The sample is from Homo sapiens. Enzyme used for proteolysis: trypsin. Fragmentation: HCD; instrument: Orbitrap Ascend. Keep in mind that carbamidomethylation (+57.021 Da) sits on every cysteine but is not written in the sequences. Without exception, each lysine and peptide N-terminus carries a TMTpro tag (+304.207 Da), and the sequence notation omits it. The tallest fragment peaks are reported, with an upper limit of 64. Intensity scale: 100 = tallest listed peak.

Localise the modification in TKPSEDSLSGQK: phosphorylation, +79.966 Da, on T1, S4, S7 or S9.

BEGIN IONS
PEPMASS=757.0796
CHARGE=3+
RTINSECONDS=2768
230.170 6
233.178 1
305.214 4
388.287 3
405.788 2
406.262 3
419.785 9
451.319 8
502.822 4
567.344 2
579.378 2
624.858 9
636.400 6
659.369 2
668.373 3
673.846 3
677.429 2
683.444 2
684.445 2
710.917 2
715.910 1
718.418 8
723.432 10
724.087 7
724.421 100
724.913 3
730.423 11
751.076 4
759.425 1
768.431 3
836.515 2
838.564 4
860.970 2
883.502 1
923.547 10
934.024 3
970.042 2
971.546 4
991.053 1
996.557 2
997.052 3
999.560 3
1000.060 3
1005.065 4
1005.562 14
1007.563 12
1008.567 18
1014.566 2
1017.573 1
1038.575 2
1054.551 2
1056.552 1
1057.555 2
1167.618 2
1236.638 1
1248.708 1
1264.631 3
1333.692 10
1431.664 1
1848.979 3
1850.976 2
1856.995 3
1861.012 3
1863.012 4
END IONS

Looking at b1 at 406.262, b2++ at 419.785 and b2 at 838.564, the match is with S4, not with T1. Agreement with b6++ at 673.846, y6 at 923.547 and y8 at 1167.618 is found for S4 but not for S7. Placement on S4 fits b6++ at 673.846, y4 at 723.432 and y6 at 923.547; placement on S9 does not. Site: S4. Peptide: TKPS[+79.9663]EDSLSGQK.

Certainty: 0.99
Marked peaks: 724.42: precursor-H3PO4+++, 1333.69: y10-H3PO4, 923.55: y6, 723.43: y4, 419.79: b2++, 624.86: b6-H3PO4++, 451.32: y1, 636.40: y3, 751.08: precursor-H2O+++, 502.82: b4-H3PO4++, 305.21: tag ion, 838.56: b2, 668.37: b7-H3PO4++, 724.91: b8-H3PO4++, 673.85: b6++, 768.43: b9-H3PO4++, 406.26: b1, 836.52: y5, 860.97: b11-H3PO4++, 567.34: b5-H3PO4++, 1167.62: y8, 1038.58: y7, 579.38: y2, 883.50: y11-H3PO4++, 1431.66: y10, 1236.64: y9-H3PO4, 1248.71: b6-H3PO4